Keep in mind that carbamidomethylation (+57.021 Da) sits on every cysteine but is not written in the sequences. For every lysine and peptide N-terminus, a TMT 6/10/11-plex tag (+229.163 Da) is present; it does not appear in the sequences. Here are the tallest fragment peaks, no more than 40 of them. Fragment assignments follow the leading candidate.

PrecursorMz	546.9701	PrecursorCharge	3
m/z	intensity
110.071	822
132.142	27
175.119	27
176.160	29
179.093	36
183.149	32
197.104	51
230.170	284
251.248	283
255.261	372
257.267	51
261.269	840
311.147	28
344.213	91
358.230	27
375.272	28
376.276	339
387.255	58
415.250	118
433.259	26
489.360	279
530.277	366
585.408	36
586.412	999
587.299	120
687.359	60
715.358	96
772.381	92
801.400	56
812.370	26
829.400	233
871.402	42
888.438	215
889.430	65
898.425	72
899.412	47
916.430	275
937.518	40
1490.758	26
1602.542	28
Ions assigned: 376.28 is y(1) +K, 489.36 is y(2) +L, 586.41 is y(3) +P, 344.21 is b(1) +N, 415.25 is b(2) +A, 530.28 is b(3) +N(deam), 587.30 is b(4) +G, 715.36 is b(5) +Q, 772.38 is b(6) +G, 829.40 is b(7) +G, 916.43 is b(8) +S, 812.37 is b(7)-NH3, 898.43 is b(8)-H2O, 899.41 is b(8)-NH3, 387.26 is a(2), 687.36 is a(5), 801.40 is a(7), 888.44 is a(8), 110.07 is Imm-H, 230.17 is whole tag
Suggested sequence: NAN(deam)GQGGSHPLK - 0.99
Modifications: deamidation on N3
Formula: C64[13C]8H117N19[15N]2O22
Calculated mass: 1637.8891 Da
Precursor mass error: -0.4 ppm
Share of listed intensity explained: 69%
Cleavages seen: 11 of 11
Protein match: Apextrin-like protein (apelB, G0YL86)

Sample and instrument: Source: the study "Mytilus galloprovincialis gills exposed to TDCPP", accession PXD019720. The sample comes from Mytilus galloprovincialis. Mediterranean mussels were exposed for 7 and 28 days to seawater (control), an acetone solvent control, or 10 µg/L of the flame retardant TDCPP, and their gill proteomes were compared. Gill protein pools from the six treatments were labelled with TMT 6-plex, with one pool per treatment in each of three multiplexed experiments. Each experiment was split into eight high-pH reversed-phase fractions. The sample: run type: fraction series; material: gills; mixed conditions: control, solvent control (acetone) and TDCPP 10 µg/L at 7 and 28 days; extract: high pH reversed-phase peptide fraction; fraction: fraction 4. For digestion, trypsin was used. Acquisition was done on LTQ Orbitrap Elite.